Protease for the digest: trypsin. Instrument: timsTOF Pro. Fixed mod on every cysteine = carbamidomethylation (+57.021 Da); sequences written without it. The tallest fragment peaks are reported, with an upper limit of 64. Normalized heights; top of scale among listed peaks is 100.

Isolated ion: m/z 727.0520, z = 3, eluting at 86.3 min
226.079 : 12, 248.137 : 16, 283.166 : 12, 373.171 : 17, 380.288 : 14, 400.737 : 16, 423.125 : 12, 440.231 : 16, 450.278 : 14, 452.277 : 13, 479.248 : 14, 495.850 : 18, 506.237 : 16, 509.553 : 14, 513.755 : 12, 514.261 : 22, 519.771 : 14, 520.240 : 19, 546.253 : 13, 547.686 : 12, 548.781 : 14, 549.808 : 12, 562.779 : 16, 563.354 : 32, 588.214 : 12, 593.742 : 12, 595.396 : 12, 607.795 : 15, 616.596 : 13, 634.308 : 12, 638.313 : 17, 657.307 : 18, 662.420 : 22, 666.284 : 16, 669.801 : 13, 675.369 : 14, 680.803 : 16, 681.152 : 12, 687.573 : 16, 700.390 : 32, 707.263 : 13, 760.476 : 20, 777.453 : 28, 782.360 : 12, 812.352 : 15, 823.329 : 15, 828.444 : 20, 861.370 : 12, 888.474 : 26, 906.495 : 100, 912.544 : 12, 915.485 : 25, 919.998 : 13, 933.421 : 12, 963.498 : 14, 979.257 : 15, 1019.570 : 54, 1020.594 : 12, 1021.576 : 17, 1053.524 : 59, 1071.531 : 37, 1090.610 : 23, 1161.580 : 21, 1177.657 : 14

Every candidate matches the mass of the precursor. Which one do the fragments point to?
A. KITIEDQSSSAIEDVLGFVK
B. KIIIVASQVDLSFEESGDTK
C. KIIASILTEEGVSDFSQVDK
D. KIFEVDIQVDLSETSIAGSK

Choice A, KITIEDQSSSAIEDVLGFVK. A count of matched b and y ions gives 11 for A, 0 for B, 0 for C and 1 for D.

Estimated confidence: near certain
Fragment ions: {"450.278": "y4", "563.354": "y5", "662.420": "y6", "700.390": "b6", "777.453": "y7", "828.444": "b7", "888.474": "y8-H2O", "906.495": "y8", "915.485": "b8", "1019.570": "y9", "1071.531": "b10-H2O", "1090.610": "y10", "1177.657": "y11"}